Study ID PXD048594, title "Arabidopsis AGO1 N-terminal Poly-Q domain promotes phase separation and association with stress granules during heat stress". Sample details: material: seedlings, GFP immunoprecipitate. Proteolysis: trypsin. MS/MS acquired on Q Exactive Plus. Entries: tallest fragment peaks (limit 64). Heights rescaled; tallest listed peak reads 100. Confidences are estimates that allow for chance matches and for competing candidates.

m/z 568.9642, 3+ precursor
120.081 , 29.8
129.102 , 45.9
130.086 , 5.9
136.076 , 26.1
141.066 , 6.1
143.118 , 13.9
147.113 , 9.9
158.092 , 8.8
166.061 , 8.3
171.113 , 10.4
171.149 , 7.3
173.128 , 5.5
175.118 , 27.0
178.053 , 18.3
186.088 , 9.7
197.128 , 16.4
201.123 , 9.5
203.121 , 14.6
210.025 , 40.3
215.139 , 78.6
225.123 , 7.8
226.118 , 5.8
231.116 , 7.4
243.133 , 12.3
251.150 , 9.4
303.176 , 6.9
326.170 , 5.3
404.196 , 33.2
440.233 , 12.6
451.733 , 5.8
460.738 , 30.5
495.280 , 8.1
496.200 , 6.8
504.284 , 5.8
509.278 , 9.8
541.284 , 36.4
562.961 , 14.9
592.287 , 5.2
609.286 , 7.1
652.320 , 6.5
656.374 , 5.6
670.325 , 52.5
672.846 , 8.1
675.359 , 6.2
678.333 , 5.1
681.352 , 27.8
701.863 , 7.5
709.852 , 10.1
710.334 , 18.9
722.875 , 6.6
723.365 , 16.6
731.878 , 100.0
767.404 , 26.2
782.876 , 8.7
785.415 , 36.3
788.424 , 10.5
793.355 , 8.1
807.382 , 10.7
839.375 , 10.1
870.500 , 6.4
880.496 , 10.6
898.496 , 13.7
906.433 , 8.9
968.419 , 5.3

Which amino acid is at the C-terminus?
Arginine (R)

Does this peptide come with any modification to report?
No modification to report.

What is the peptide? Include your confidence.
ELTGLRDIHETHQR, probability 98%

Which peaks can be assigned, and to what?
y1: 175.118
y2: 303.176
y3: 440.233
y4: 541.284
y5: 670.325
y6: 807.382
y6(2+): 404.196
y7(2+): 460.738
y11(2+): 681.352
y12(2+): 731.878
y13(2+): 788.424
b2: 243.133
b7: 785.415
b8: 898.496
b12(2+): 701.863
y1-NH3: 158.092
y5-H2O: 652.320
y7-H2O(2+): 451.733
y11-NH3(2+): 672.846
y12-H2O(2+): 722.875
y12-NH3(2+): 723.365
b2-H2O: 225.123
b3-H2O: 326.170
b7-H2O: 767.404
b8-H2O: 880.496
b9-H2O(2+): 509.278
a2: 215.139
a8: 870.500
parent-H2O(3+): 562.961
int GL-CO: 143.118
int GL: 171.113
int IH: 251.150

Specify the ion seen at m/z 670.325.
The ion y5 gives the peak at m/z 670.325; it corresponds to the last 5 residues (ETHQR), charge 1+.